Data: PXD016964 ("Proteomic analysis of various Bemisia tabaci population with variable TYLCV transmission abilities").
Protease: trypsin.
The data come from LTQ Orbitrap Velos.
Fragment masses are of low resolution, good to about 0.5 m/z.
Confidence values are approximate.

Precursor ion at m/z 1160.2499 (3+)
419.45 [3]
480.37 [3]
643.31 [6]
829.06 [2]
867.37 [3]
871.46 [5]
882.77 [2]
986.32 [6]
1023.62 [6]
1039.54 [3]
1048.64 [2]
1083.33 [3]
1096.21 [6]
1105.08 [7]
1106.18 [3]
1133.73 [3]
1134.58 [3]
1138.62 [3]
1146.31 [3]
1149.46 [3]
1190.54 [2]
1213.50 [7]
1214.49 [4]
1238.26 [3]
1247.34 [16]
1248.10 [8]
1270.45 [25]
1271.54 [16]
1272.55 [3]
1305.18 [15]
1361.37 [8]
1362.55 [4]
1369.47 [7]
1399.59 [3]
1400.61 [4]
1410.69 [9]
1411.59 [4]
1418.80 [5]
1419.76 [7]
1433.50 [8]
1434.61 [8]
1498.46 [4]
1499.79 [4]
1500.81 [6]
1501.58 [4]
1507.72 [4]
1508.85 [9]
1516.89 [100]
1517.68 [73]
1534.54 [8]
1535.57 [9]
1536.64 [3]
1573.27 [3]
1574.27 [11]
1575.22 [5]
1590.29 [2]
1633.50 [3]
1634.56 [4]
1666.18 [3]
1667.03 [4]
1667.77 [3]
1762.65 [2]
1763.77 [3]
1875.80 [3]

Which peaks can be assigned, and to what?
643.31 (y5), 1213.50 (y10), 1270.45 (y11), 1433.50 (y12), 1534.54 (y13), 1633.50 (y14), 1762.65 (y15), 1875.80 (y16), 1410.69 (y25 2+), 1516.89 (y27 2+), 1573.27 (y28 2+), 871.46 (b8), 1023.62 (b19 2+), 1105.08 (b20 2+), 1418.80 (b26 2+), 1574.27 (b28 2+), 1083.33 (b10-NH3), 1247.34 (b23 2+ or y22 2+), 1214.49 (y10 isotope), 1271.54 (y11 isotope), 1434.61 (y12 isotope), 1535.57 (y13 isotope)

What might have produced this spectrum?
  YGIIPDVIDNAPVHVLEVTYGNLDEVYFGEK [0.99]

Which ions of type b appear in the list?
b8, b19, b20, b26 and b28.

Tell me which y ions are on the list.
y5, y10, y11, y12, y13, y14, y15, y16, y25, y27 and y28.

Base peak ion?
m/z 1516.89 is due to y27 2+, that is, the last 27 residues (PDVIDNAPVHVLEVTYGNLDEVYFGEK), charge 2+.

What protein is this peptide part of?
Phosphatidylethanolamine-binding protein (BEMITA_LOCUS6514, A0A9P0A9B0), residues 95 to 125.